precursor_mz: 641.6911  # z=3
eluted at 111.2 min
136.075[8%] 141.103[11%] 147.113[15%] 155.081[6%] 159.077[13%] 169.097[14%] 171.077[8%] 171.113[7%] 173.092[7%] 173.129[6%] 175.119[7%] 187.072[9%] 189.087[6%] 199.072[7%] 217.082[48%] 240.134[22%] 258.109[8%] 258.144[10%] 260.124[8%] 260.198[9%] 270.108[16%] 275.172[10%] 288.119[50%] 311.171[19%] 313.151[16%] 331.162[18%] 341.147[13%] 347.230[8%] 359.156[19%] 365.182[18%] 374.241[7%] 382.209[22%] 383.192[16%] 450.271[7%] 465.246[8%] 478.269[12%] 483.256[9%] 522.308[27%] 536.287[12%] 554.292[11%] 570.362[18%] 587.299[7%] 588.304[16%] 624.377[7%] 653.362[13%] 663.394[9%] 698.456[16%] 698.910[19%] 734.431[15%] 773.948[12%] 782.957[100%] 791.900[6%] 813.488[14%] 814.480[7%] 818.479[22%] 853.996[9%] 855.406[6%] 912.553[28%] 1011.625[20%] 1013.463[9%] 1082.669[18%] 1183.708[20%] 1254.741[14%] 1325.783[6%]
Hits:
1. TN(deam)AAPAAAATAVVDKPVVQK, 0.98
Mods: deamidation on N2; Chemical formula: C84H143N23O28; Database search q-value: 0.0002; Measured neutral mass: 1922.051 Da
Fragment annotation:
136.075[8%](none) 141.103[11%](int AP-CO) 147.113[15%](y1) 155.081[6%](int AT-H2O) 159.077[13%](int N(deam)A-CO) 169.097[14%](int AP) 171.077[8%](none) 171.113[7%](int AV) 173.092[7%](int AT) 173.129[6%](none) 175.119[7%](none) 187.072[9%](int N(deam)A) 189.087[6%](a2) 199.072[7%](b2-H2O) 217.082[48%](b2) 240.134[22%](int AAP) 258.109[8%](int N(deam)AA) 258.144[10%](y2-NH3) 260.124[8%](a3) 260.198[9%](none) 270.108[16%](b3-H2O) 275.172[10%](y2) 288.119[50%](b3) 311.171[19%](int AAPA) 313.151[16%](none) 331.162[18%](a4) 341.147[13%](b4-H2O) 347.230[8%](none) 359.156[19%](b4) 365.182[18%](none) 374.241[7%](y3) 382.209[22%](int PAAAA) 383.192[16%](none) 450.271[7%](none) 465.246[8%](none) 478.269[12%](none) 483.256[9%](int PAAAAT) 522.308[27%](none) 536.287[12%](none) 554.292[11%](none) 570.362[18%](y5) 587.299[7%](none) 588.304[16%](none) 624.377[7%](none) 653.362[13%](none) 663.394[9%](y13 2+) 698.456[16%](y6) 698.910[19%](y14 2+) 734.431[15%](y15 2+) 773.948[12%](y16-H2O 2+) 782.957[100%](y16 2+) 791.900[6%](none) 813.488[14%](y7) 814.480[7%](none) 818.479[22%](y17 2+) 853.996[9%](y18 2+) 855.406[6%](none) 912.553[28%](y8) 1011.625[20%](y9) 1013.463[9%](none) 1082.669[18%](none) 1183.708[20%](y11) 1254.741[14%](y12) 1325.783[6%](y13)

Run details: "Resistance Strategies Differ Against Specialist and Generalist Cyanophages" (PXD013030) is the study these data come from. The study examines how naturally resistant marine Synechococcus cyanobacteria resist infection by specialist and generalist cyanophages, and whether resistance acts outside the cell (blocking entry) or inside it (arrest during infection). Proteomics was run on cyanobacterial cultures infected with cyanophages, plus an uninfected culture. Experimental condition: organism: Synechococcus; treatment: cyanophage infection. Enzymatic digestion was performed using trypsin. Instrument = Q Exactive; fragmentation = HCD.